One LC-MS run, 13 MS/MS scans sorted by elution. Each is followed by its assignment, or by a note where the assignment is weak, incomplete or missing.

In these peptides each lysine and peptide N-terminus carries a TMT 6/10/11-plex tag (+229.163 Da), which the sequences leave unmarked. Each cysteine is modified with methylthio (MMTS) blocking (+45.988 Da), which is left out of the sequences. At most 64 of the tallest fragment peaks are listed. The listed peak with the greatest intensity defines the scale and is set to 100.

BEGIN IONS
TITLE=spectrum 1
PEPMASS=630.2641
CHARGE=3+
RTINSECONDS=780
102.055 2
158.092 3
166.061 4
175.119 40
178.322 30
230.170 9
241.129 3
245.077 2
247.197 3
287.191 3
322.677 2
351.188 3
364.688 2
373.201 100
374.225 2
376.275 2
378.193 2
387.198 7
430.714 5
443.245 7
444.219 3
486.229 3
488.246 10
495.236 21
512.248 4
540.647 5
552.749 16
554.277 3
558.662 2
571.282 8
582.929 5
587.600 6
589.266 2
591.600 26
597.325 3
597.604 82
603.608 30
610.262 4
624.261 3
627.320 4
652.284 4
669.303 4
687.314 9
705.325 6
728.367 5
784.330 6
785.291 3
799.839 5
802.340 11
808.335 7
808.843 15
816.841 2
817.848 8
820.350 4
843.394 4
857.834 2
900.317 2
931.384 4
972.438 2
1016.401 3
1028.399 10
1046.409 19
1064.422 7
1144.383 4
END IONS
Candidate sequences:
  GSS[Phospho]EDDEDTRTPDR [0.95]
Peak assignments: 102.055 is E immonium; 158.092 is y1-NH3; 175.119 is y1; 230.170 is intact tag; 245.077 is ED internal; 287.191 is b1; 322.677 is y5²⁺; 364.688 is y6-NH3²⁺; 373.201 is y6²⁺; 374.225 is b2; 387.198 is y3; 430.714 is y7²⁺; 443.245 is b3-H3PO4; 486.229 is y8-H2O²⁺; 488.246 is y4; 495.236 is y8²⁺; 552.749 is y9²⁺; 597.604 is prec-H3PO4³⁺; 610.262 is y10²⁺; 624.261 is prec-H2O³⁺; 627.320 is y5-NH3; 652.284 is b10-H3PO4²⁺; 687.314 is b5-H3PO4; 728.367 is y6-NH3; 785.291 is b5; 802.340 is b6-H3PO4; 808.843 is b13-H3PO4²⁺; 843.394 is y7-NH3; 857.834 is b13²⁺; 900.317 is b6; 931.384 is b7-H3PO4; 972.438 is y8-NH3; 1046.409 is b8-H3PO4; 1144.383 is b8

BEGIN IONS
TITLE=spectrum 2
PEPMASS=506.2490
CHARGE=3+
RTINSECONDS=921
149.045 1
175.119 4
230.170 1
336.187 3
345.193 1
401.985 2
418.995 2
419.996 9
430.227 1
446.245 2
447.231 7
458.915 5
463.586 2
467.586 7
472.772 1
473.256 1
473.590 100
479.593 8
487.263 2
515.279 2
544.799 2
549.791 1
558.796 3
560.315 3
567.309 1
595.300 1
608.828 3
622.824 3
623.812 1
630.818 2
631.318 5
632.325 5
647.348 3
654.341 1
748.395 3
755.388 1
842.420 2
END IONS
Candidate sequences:
  SES[Phospho]RTSLGSQR [0.95]
Peak assignments: 175.119 is y1; 230.170 is intact tag; 336.187 is b4-H3PO4²⁺; 430.227 is b6-H3PO4²⁺; 446.245 is b2; 447.231 is y4; 473.590 is prec-H3PO4³⁺; 487.263 is y9-H3PO4²⁺; 515.279 is b8-H3PO4²⁺; 558.796 is b9-H3PO4²⁺; 560.315 is y5; 622.824 is b10-H3PO4²⁺; 647.348 is y6; 748.395 is y7

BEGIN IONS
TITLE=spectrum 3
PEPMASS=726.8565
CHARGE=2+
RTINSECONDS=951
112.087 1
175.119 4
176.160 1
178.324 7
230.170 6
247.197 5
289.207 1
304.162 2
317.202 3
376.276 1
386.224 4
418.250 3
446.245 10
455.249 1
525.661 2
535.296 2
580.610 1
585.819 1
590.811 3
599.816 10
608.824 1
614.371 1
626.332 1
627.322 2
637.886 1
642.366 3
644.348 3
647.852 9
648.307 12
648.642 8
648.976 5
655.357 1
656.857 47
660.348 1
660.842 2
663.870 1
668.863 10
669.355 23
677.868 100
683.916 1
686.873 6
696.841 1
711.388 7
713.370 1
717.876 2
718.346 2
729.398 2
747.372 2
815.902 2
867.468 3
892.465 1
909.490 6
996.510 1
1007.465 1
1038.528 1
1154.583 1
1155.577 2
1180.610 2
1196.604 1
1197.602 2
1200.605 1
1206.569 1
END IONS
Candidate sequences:
  SEPVS[Phospho]PSRER [0.95]
Peak assignments: 112.087 is R-NH3 immonium; 175.119 is y1; 230.170 is intact tag; 289.207 is a1; 304.162 is y2; 317.202 is b1; 418.250 is a2; 446.245 is b2; 455.249 is y8-H3PO4²⁺; 590.811 is b9-H3PO4²⁺; 614.371 is a4; 626.332 is y5-H2O; 627.322 is y5-NH3; 642.366 is b4; 644.348 is y5; 677.868 is prec-H3PO4²⁺; 711.388 is b5-H3PO4; 713.370 is y6-H3PO4; 718.346 is prec-NH3²⁺; 909.490 is y8-H3PO4; 1007.465 is y8; 1038.528 is y9-H3PO4; 1180.610 is b9-H3PO4

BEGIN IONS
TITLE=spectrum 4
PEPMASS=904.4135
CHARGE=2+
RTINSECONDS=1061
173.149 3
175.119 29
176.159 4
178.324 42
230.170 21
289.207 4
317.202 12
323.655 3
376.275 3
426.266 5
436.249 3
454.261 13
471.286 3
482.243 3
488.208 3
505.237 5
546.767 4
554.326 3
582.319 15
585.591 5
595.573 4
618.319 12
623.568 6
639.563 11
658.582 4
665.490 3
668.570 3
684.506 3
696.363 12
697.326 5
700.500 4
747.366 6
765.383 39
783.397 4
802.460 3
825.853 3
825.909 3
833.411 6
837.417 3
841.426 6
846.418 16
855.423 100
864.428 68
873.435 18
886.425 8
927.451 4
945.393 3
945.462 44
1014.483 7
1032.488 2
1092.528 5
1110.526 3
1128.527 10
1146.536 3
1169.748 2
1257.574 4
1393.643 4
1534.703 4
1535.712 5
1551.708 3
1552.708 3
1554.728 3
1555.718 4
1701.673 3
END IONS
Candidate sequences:
  SHQNS[Phospho]PTELNTDR [0.98]
Peak assignments: 175.119 is y1; 230.170 is intact tag; 289.207 is a1; 317.202 is b1; 426.266 is a2; 436.249 is b2-H2O; 454.261 is b2; 482.243 is b7-H3PO4²⁺; 488.208 is y4-NH3; 505.237 is y4; 546.767 is b8-H3PO4²⁺; 554.326 is a3; 582.319 is b3; 618.319 is y5; 696.363 is b4; 697.326 is y12-H3PO4²⁺; 747.366 is y6; 765.383 is b5-H3PO4; 855.423 is prec-H3PO4²⁺; 927.451 is y8-H2O; 945.462 is y8; 1014.483 is y9-H3PO4; 1092.528 is b8-H3PO4; 1128.527 is y10-H3PO4; 1393.643 is y12-H3PO4

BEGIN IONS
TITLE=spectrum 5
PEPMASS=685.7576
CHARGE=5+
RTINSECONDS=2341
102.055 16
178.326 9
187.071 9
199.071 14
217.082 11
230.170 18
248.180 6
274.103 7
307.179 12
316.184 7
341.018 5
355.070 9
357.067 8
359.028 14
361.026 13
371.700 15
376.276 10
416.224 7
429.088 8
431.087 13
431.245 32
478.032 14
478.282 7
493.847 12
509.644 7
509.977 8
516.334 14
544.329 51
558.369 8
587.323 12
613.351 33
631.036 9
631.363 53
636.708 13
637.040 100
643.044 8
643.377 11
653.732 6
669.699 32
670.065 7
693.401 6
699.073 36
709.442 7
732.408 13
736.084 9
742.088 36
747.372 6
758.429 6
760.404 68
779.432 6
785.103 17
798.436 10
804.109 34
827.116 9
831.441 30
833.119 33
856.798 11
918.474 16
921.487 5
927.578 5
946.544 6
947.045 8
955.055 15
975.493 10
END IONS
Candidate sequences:
  GGSISEASGEES[Phospho]VPLGDRGSQEKPRK [0.50]
  GGSISEASGEESVPLGDRGS[Phospho]QEKPRK [0.40]
Peak assignments (best match): 102.055 is E immonium; 230.170 is intact tag; 274.103 is SGE internal; 376.276 is y1; 431.245 is b3; 493.847 is y4²⁺; 516.334 is a4; 544.329 is b4; 558.369 is y5²⁺; 613.351 is b5-H2O; 631.363 is b5; 732.408 is a6; 760.404 is b6; 831.441 is b7; 918.474 is b8; 955.055 is y13-NH3²⁺; 975.493 is b9

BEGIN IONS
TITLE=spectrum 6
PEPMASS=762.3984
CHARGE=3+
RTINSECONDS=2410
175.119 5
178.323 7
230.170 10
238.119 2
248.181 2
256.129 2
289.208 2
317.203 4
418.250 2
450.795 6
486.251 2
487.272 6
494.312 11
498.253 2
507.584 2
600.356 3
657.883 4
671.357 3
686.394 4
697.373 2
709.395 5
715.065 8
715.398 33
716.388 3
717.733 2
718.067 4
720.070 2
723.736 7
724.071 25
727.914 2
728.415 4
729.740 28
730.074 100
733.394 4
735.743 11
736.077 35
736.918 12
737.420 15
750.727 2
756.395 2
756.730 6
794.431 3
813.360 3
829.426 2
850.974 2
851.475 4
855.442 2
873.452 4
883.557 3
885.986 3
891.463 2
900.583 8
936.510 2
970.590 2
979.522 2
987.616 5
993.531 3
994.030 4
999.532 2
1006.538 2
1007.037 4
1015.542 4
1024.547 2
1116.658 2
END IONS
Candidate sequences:
  STS[Phospho]IDTGPTESPASLKR [0.95]
Peak assignments: 175.119 is y1; 230.170 is intact tag; 238.119 is TGP-H2O internal; 256.129 is TGP internal; 289.208 is a1; 317.203 is b1; 418.250 is b2; 450.795 is y6²⁺; 487.272 is b3-H3PO4; 494.312 is y7²⁺; 600.356 is b4-H3PO4; 657.883 is y10²⁺; 686.394 is y11²⁺; 727.914 is y12-H2O²⁺; 728.415 is y12-H2O²⁺ M+1; 729.740 is prec-H3PO4³⁺; 736.918 is y12²⁺; 737.420 is y12²⁺ M+1; 756.395 is prec-H2O³⁺; 756.730 is prec-NH3³⁺; 794.431 is y13²⁺; 813.360 is b5; 850.974 is y14²⁺; 851.475 is y14²⁺ M+1; 873.452 is b7-H3PO4; 883.557 is y6-NH3; 900.583 is y6; 970.590 is y7-NH3; 987.616 is y7; 1116.658 is y8

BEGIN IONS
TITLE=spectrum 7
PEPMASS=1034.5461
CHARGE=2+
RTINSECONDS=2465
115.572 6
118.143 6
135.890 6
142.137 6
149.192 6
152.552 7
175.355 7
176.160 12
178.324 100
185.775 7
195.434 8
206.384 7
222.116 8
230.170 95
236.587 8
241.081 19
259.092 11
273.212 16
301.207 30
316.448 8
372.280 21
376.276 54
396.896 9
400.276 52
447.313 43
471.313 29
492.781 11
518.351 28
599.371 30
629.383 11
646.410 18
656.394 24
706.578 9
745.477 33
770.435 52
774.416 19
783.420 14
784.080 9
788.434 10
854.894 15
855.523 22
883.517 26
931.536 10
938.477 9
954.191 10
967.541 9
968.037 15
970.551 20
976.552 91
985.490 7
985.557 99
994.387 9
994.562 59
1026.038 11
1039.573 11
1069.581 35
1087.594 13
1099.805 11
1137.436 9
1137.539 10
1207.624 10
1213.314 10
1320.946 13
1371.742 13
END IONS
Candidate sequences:
  AVAQGNLSS[Phospho]ADVQAAK [0.95]
Peak assignments: 230.170 is intact tag; 273.212 is a1; 301.207 is b1; 372.280 is a2; 376.276 is y1; 400.276 is b2; 447.313 is y2; 471.313 is b3; 518.351 is y3; 599.371 is b4; 629.383 is y4-NH3; 646.410 is y4; 656.394 is b5; 745.477 is y5; 770.435 is b6; 855.523 is a7; 883.517 is b7; 931.536 is y7; 970.551 is b8; 985.557 is prec-H3PO4²⁺; 1026.038 is prec-NH3²⁺; 1039.573 is b9-H3PO4; 1087.594 is y9-H3PO4; 1371.742 is y12-H3PO4

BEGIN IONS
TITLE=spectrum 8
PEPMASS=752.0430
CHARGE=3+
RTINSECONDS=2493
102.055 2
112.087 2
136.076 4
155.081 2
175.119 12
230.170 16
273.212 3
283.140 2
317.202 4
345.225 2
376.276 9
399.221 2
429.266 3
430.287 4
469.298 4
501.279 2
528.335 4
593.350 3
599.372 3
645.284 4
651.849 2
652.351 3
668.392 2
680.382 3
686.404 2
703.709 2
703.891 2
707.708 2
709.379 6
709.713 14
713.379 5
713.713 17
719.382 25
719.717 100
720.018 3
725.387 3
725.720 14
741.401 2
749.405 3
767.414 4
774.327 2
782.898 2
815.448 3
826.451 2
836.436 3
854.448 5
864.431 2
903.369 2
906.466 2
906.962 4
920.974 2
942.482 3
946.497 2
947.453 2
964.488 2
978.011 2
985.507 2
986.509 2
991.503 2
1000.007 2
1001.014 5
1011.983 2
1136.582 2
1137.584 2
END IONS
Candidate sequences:
  SLYSSSPGGAYVTRSS[Phospho]AVR [0.60]
  SLYSSSPGGAYVTRS[Phospho]SAVR [0.30]
  SLYSSSPGGAYVT[Phospho]RSSAVR [0.05]
Peak assignments (best match): 112.087 is R-NH3 immonium; 136.076 is Y immonium; 175.119 is y1; 230.170 is intact tag; 283.140 is PGGA internal; 317.202 is b1; 345.225 is y3; 430.287 is b2; 501.279 is y5-H3PO4; 593.350 is b3; 651.849 is y13-H3PO4²⁺; 652.351 is y13-H3PO4²⁺ M+1; 680.382 is b4; 719.382 is prec-H3PO4³⁺; 749.405 is b5-H2O; 767.414 is b5; 826.451 is a6; 836.436 is b6-H2O; 854.448 is b6; 906.466 is b16-H3PO4²⁺; 1136.582 is b10; 1137.584 is b10 M+1

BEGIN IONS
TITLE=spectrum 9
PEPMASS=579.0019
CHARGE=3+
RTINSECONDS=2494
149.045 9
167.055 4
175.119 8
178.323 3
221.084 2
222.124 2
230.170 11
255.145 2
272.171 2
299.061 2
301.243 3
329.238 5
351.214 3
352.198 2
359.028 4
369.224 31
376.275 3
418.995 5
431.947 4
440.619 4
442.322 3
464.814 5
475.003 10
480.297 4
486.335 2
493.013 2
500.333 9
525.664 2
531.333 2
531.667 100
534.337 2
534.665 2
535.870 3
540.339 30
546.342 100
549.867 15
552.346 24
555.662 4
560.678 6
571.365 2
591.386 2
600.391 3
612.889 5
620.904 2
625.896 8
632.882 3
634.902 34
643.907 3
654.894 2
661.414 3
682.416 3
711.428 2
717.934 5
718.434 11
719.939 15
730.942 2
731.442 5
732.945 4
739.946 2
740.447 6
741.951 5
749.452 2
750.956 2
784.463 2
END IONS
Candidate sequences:
  VIEKAVTS[Phospho]PPR [0.85]
  VIEKAVT[Phospho]SPPR [0.15]
Peak assignments (best match): 175.119 is y1; 230.170 is intact tag; 255.145 is y2-NH3; 272.171 is y2; 301.243 is a1; 329.238 is b1; 351.214 is y3-H2O; 352.198 is y3-NH3; 369.224 is y3; 442.322 is b2; 464.814 is b4²⁺; 500.333 is b5²⁺; 546.342 is prec-H3PO4³⁺; 549.867 is b6²⁺; 571.365 is b3; 591.386 is b7-H2O²⁺; 600.391 is b7²⁺; 634.902 is b8-H3PO4²⁺; 654.894 is y10-H3PO4²⁺

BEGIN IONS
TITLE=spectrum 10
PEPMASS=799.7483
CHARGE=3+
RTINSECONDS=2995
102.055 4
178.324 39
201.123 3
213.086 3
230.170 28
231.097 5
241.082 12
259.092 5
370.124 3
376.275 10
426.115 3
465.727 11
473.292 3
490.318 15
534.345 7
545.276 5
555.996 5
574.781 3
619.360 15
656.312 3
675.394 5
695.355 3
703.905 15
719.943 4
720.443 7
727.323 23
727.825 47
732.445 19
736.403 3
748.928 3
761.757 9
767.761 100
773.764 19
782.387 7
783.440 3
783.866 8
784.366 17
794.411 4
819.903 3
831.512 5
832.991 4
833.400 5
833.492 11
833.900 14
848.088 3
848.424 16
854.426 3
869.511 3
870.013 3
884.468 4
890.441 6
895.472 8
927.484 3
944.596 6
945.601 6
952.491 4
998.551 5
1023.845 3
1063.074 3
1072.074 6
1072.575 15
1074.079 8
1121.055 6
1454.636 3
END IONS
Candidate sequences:
  EADRNDSGTYDLVLENK [0.99]
Peak assignments: 102.055 is E immonium; 230.170 is intact tag; 376.275 is y1; 465.727 is b6²⁺; 473.292 is y2-NH3; 490.318 is y2; 545.276 is b3; 619.360 is y3; 727.323 is b11²⁺; 732.445 is y4; 783.866 is b12²⁺; 831.512 is y5; 833.400 is b13²⁺; 944.596 is y6; 945.601 is y6 M+1

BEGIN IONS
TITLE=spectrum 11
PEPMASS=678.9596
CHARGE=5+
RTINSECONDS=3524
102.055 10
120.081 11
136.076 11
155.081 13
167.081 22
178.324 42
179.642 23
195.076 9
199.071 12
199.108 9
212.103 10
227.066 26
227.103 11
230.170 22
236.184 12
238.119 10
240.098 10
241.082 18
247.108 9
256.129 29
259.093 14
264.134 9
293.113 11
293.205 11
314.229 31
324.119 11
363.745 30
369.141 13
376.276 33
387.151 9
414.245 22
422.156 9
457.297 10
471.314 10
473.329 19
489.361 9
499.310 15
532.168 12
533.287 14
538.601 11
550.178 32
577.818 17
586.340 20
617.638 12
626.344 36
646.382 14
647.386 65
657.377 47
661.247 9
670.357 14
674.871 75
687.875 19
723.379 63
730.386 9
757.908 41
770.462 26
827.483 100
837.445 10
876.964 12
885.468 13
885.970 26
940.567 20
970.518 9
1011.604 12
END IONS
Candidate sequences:
  QVEALGLATGVSPAPGTPS[Phospho]PPPAATVTDRAPR [0.85]
Peak assignments: 102.055 is E immonium; 230.170 is intact tag; 238.119 is SPA-H2O internal; 256.129 is SPA internal; 457.297 is b2; 499.310 is y4; 577.818 is y11²⁺; 586.340 is b3; 626.344 is y12²⁺; 657.377 is b4; 674.871 is y13²⁺; 757.908 is y15-H3PO4²⁺; 770.462 is b5; 827.483 is b6; 885.468 is y18-H3PO4²⁺; 885.970 is y18-H3PO4²⁺ M+1; 940.567 is b7; 1011.604 is b8

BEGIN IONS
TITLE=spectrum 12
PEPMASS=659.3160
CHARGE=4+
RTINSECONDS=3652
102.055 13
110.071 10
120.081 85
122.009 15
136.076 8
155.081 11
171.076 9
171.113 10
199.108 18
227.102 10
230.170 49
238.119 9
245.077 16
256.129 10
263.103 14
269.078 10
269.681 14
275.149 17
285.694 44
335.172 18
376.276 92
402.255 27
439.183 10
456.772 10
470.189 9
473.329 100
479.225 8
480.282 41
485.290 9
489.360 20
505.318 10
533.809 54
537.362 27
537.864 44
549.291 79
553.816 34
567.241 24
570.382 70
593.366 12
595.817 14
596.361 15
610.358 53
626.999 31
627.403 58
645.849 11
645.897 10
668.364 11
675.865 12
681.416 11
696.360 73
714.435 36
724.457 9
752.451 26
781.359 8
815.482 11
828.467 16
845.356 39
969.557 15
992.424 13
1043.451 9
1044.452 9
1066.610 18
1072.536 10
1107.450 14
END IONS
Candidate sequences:
  TAM[Oxidation]FCFDEGSSTPGPTSGPPK [0.99]
Peak assignments: 102.055 is E immonium; 120.081 is F immonium; 155.081 is PG internal; 171.113 is TP-CO internal; 199.108 is TP internal; 230.170 is intact tag; 238.119 is TPG-H2O internal; 245.077 is DE internal; 256.129 is TPG internal; 263.103 is FD internal; 285.694 is y3²⁺; 376.276 is y1; 402.255 is b2; 456.772 is y7²⁺; 473.329 is y2; 485.290 is b3-CH4SO; 533.809 is y9²⁺; 549.291 is b3; 570.382 is y3; 627.403 is y4; 668.364 is a4; 696.360 is b4; 714.435 is y5; 781.359 is b5-CH4SO; 815.482 is y6; 845.356 is b5; 969.557 is y8; 992.424 is b6; 1043.451 is b7-CH4SO; 1044.452 is b7-CH4SO M+1; 1066.610 is y9; 1107.450 is b7

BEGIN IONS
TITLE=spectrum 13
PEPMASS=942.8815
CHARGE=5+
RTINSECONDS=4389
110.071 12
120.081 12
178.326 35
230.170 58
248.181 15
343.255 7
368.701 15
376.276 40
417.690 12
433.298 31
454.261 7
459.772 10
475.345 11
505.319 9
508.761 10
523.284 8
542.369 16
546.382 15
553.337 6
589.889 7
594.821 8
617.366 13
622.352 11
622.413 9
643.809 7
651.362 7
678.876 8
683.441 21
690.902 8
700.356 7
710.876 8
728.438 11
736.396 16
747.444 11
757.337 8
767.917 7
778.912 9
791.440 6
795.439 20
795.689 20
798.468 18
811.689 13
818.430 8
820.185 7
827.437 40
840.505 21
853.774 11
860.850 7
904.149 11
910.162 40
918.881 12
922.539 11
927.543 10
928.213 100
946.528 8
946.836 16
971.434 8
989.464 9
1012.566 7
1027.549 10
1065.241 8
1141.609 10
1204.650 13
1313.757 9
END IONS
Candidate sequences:
  SHS[Phospho]VGGPLQNIDFSQRPFHGVSTVSLPSSLQEDVDHLGK [0.85]
Peak assignments: 110.071 is H immonium; 120.081 is F immonium; 230.170 is intact tag; 368.701 is b6-H3PO4²⁺; 376.276 is y1; 417.690 is b6²⁺; 433.298 is y2; 454.261 is b2; 523.284 is b3-H3PO4; 546.382 is y3; 594.821 is b10-H3PO4²⁺; 622.352 is b4-H3PO4; 643.809 is b10²⁺; 651.362 is b11-H3PO4²⁺; 683.441 is y4; 700.356 is b11²⁺; 736.396 is b6-H3PO4; 778.912 is y12²⁺; 798.468 is y5; 818.430 is y13-H2O²⁺; 827.437 is y13²⁺; 946.528 is b8-H3PO4; 1012.566 is y7; 1027.549 is y17²⁺; 1141.609 is y8

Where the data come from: Source organism: Mus musculus. Enzyme used for proteolysis: trypsin. The data come from Orbitrap Fusion Lumos.